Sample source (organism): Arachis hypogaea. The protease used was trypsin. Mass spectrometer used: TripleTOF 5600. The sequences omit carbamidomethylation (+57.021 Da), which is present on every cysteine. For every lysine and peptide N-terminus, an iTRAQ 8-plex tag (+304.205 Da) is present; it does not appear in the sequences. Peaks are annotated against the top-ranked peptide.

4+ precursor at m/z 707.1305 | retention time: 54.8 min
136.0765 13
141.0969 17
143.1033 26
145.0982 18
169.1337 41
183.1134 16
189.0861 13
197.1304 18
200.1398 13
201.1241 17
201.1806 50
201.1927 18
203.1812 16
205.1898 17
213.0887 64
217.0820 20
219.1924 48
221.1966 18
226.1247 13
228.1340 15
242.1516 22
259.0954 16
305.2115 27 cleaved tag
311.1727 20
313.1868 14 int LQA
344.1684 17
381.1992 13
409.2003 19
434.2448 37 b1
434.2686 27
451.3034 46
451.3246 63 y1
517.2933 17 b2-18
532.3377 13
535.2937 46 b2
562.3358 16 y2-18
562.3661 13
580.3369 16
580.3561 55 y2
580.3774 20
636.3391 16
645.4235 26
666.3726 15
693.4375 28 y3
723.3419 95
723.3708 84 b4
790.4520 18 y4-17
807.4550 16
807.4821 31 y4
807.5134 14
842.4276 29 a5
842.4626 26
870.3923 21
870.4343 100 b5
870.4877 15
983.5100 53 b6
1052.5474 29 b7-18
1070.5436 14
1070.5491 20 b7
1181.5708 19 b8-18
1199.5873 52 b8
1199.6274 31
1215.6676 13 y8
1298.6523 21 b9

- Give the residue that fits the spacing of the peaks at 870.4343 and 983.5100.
  The residue matching the gap of 113.0757 is leucine or isoleucine (L/I), residue mass 113.0841.

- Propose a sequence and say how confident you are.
  1. ETMGFLSEVLQAPDPVNLEK (0.99)

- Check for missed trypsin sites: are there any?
  None.